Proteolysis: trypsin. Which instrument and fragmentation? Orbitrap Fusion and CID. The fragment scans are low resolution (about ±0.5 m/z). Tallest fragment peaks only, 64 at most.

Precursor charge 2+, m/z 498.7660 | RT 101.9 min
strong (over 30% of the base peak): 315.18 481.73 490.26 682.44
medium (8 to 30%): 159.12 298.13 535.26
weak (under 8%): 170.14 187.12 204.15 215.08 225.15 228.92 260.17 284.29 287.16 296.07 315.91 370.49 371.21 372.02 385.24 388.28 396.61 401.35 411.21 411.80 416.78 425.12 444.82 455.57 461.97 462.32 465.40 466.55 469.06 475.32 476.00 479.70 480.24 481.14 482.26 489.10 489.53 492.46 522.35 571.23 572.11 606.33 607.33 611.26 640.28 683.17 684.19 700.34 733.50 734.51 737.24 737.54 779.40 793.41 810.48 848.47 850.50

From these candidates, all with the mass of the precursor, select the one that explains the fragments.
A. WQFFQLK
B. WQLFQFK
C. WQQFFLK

Best fit: A
b and y ion matches: 9 for A, 4 for B and 6 for C.

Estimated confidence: secure, 99%
Peak assignments: 260.17 [y2], 287.16 [a2], 298.13 [b2-NH3], 315.18 [b2], 388.28 [y3], 462.32 [b3], 490.26 [precursor-H2O^2], 535.26 [y4], 682.44 [y5], 793.41 [y6-NH3], 810.48 [y6], 850.50 [b6]